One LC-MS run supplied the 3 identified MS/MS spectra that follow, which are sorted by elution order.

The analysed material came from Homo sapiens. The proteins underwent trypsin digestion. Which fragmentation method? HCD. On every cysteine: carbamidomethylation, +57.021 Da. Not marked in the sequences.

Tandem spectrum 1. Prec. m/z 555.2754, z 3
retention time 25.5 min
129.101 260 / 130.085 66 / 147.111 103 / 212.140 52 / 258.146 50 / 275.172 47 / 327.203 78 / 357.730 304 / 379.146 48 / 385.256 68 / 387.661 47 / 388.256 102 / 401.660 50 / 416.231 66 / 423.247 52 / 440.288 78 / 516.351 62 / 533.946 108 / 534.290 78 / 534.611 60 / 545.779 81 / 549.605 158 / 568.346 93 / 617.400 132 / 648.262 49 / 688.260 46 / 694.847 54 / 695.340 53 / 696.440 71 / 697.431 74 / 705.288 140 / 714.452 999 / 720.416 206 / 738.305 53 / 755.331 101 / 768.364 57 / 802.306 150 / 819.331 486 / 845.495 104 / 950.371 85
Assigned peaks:
129.10 → y1-H2O+
130.09 → y1-NH3+
147.11 → y1+
212.14 → b2-CH4SO+
258.15 → y2-NH3+
275.17 → y2+
327.20 → internal PTK
357.73 → y6++
388.26 → y3+
401.66 → b7-NH3++
423.25 → y7++
440.29 → internal PTKL
516.35 → y4+
533.95 → precursor-CH4SO+++
549.61 → precursor-NH3+++
568.35 → internal PTKLQ
617.40 → y5+
648.26 → b5+
688.26 → b6-NH3+
694.85 → y12++
696.44 → y6-H2O+
697.43 → y6-NH3+
705.29 → b6+
714.45 → y6+
755.33 → b7-CH4SO+
768.36 → y13++
802.31 → b7-NH3+
819.33 → b7+
845.50 → y7+
950.37 → b8+
Best match: KM(ox)EENGNMPTKLQK
Reliability: 99%
Stretches of unproven order: E3-N5

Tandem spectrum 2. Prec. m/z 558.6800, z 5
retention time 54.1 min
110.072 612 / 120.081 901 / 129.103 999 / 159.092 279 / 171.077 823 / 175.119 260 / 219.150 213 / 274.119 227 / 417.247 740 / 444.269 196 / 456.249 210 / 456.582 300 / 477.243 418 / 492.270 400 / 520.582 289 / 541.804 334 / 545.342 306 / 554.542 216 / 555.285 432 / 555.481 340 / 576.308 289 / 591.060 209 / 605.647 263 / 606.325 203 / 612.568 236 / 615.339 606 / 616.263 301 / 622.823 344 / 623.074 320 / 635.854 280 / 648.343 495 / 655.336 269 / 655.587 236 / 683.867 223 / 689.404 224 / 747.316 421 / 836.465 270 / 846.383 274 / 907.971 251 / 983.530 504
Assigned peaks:
110.07 → immonium H
120.08 → immonium F
159.09 → immonium W
175.12 → y1+
274.12 → internal SW
417.25 → y3+
456.25 → y11+++
456.58 → y11+++ isotope
492.27 → y8++
541.80 → y9++
545.34 → y4+
605.65 → y15+++
615.34 → y10++
648.34 → y16+++
683.87 → y11++
836.47 → y7+
907.97 → y15++
983.53 → y8+
Best match: (ac)-EATSWMVKAETFHFVFGSFKLER
Reliability: 90%
Stretches of unproven order: E1-V7, A9-F12, G17-F19, L21-E22

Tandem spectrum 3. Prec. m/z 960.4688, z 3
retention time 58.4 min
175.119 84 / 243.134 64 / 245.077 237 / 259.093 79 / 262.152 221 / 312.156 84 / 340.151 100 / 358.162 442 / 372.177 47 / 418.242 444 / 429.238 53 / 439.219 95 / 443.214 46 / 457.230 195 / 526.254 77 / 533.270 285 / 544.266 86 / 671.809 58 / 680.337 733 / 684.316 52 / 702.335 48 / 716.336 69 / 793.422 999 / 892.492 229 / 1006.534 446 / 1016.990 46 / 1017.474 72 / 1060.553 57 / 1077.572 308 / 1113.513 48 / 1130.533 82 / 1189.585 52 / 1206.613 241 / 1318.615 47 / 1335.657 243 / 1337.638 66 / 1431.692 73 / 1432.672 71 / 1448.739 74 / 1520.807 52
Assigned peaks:
175.12 → y1+
243.13 → internal LE
245.08 → b2+
259.09 → internal EE
262.15 → y2+
340.15 → b3-H2O+
358.16 → b3+
372.18 → internal LEE
418.24 → y4+
429.24 → a4+
439.22 → b4-H2O+
443.21 → internal EALE
457.23 → b4+
526.25 → b5-H2O+
533.27 → y5+
544.27 → b5+
680.34 → y6+
684.32 → b7-H2O+
702.34 → b7+
793.42 → y7+
892.49 → y8+
1006.53 → y9+
1060.55 → y10-NH3+
1077.57 → y10+
1113.51 → b11-NH3+
1130.53 → b11+
1189.59 → y11-NH3+
1206.61 → y11+
1335.66 → y12+
1448.74 → y13+
Best match: EDIVSSANNSLTEALEEANVLFDGVSR
Reliability: 99%
Stretches of unproven order: E1-D2, S6-A7, N8-L11, T12-A14, G24-V25